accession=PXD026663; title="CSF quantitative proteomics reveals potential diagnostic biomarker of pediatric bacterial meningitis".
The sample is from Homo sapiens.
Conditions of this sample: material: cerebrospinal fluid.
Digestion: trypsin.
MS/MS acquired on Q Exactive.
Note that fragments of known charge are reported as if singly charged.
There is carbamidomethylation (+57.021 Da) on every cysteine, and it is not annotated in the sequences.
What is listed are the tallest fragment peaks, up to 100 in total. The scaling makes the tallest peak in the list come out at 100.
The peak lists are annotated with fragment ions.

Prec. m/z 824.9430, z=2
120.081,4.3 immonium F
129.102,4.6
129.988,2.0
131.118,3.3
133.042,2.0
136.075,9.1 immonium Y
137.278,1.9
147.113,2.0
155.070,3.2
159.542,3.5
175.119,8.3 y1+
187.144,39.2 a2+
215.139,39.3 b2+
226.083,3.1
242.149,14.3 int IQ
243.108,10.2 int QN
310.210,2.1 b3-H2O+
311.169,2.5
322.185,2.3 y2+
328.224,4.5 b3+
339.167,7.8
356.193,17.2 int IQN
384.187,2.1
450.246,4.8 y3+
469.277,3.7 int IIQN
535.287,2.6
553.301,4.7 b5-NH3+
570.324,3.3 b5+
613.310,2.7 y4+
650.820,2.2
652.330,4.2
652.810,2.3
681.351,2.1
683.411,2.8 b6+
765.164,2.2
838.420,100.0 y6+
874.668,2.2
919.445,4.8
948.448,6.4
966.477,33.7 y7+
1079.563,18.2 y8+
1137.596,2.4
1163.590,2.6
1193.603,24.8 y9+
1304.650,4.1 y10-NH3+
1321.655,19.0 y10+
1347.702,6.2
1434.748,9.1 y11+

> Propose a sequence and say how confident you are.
{"TIIQNLQPQYQFR": "confident, 99%"}